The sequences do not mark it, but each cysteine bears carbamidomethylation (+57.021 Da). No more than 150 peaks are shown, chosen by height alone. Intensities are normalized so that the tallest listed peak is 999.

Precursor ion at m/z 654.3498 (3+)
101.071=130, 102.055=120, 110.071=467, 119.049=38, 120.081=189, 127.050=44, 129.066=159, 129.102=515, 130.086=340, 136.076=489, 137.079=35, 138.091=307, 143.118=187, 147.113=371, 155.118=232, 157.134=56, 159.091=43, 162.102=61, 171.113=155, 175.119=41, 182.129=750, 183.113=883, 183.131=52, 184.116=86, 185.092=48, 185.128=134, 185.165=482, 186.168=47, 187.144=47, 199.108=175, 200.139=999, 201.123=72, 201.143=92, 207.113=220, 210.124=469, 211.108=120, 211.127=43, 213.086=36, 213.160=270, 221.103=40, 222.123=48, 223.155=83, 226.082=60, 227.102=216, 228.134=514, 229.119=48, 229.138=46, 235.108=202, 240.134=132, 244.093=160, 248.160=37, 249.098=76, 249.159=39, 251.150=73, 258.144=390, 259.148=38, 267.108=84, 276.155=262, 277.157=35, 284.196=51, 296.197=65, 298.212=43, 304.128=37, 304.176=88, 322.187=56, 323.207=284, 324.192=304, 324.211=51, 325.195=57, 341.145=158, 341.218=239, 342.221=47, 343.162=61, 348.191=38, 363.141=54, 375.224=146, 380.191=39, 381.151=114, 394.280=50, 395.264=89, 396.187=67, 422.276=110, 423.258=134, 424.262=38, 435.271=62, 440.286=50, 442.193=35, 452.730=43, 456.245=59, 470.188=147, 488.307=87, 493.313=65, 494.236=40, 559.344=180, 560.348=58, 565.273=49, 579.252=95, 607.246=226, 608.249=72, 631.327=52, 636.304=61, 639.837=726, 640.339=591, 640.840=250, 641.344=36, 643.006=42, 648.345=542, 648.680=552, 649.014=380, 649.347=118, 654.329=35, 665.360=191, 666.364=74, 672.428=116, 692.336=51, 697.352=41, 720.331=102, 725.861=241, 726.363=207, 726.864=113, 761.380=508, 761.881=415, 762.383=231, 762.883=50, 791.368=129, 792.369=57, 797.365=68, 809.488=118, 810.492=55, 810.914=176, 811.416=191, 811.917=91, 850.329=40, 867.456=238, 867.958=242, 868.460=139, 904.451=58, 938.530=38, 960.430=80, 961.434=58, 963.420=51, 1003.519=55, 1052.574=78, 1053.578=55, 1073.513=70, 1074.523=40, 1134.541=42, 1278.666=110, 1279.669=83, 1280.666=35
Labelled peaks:
- y1, 147.11
- y2, 276.16
- y3, 375.22
- y4, 488.31
- y5, 559.34
- y6, 672.43
- y7, 809.49
- y8, 938.53
- y9, 1052.57
- y11, 1278.67
- y11^2, 639.84
- y12^2, 697.35
- y13^2, 725.86
- y14^2, 761.38
- y15^2, 810.91
- y16^2, 867.46
- b2, 228.13
- b3, 341.22
- b4, 440.29
- y1-H2O, 129.10
- y1-NH3, 130.09
- y2-H2O, 258.14
- y11-NH3^2, 631.33
- b2-H2O, 210.12
- b2-NH3, 211.11
- b3-H2O, 323.21
- b3-NH3, 324.19
- b4-H2O, 422.28
- b4-NH3, 423.26
- b5-H2O, 493.31
- b7-H2O, 665.36
- b11-H2O, 1134.54
- b12-H2O^2, 636.30
- a1, 101.07
- a2, 200.14
- prec-H2O^3, 648.35
- int(AG), 129.07
- int(VA-CO), 143.12
- int(IA-CO), 157.13
- int(VA), 171.11
- int(DP-CO), 185.09
- int(IA), 185.13
- int(VL-CO), 185.17
- int(PE-CO), 199.11
- int(VE-CO), 201.12
- int(DP), 213.09
- int(VL), 213.16
- int(HI-CO), 223.16
- int(EN-H2O), 226.08
- int(PE), 227.10
- int(VE), 229.12
- int(EN), 244.09
- int(EH-H2O), 249.10
- int(HI), 251.15
- int(EH), 267.11
- int(LVA), 284.20
- int(IAL), 298.21
- int(HIA), 322.19
- int(PEN), 341.15
- int(VAGD), 343.16
- int(NEH-H2O), 363.14
- int(EHI), 380.19
- int(NEH), 381.15
- int(HIAL), 435.27
- int(PENE), 470.19
- int(NEHI), 494.24
- int(PENEH), 607.25
- int(PENEHI), 720.33
- immonium E, 102.06
- immonium H, 110.07
- int(VL-CO) M+1, 186.17
- a2 M+1, 201.14
- b2-H2O M+1, 211.13
- b2 M+1, 229.14
- y2-H2O M+1, 259.15
- y2 M+1, 277.16
- b3-H2O M+1, 324.21
- b3-NH3 M+1, 325.20
- b3 M+1, 342.22
- b4-NH3 M+1, 424.26
- y5 M+1, 560.35
- int(PENEH) M+1, 608.25
- y11^2 M+1, 640.34
- y11^2 M+2, 640.84
- y11^2 M+3, 641.34
- prec-H2O^3 M+1, 648.68
- prec-H2O^3 M+2, 649.01
- prec-H2O^3 M+3, 649.35
- b7-H2O M+1, 666.36
- y13^2 M+1, 726.36
- y13^2 M+2, 726.86
- y14^2 M+1, 761.88
- y14^2 M+2, 762.38
- y14^2 M+3, 762.88
- y7 M+1, 810.49
- y15^2 M+1, 811.42
- y15^2 M+2, 811.92
- y16^2 M+1, 867.96
- y16^2 M+2, 868.46
- y9 M+1, 1053.58
- y11 M+1, 1279.67
- y11 M+2, 1280.67
Proposed peptide: QVLVAGDPENEHIALVEK - near certain, 99%
PTMs: none; Molecular formula: C86H141N23O29; Matched intensity: 76%; Backbone bonds with an ion: 15 of 17; From protein: Bm6087 (Bm6087, A0A0H5S2U1); Protein positions: 377-394; Protein's organism: Brugia malayi
Likely also present: YALYDASFETK, 2+, precursor 654.31. Ions: b2 235.11, y2 248.16, b3 348.19, y7 797.37, y8 960.43, y9 1073.51

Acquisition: In terms of species, the sample is from Brugia malayi. Sample details: material: microfilariae; time: microfilariae; treatment: PNGase F deglycosylation in 18O water; extract: total tryptic peptides (no enrichment). The sample was digested using trypsin. Instrument: Q Exactive, HCD.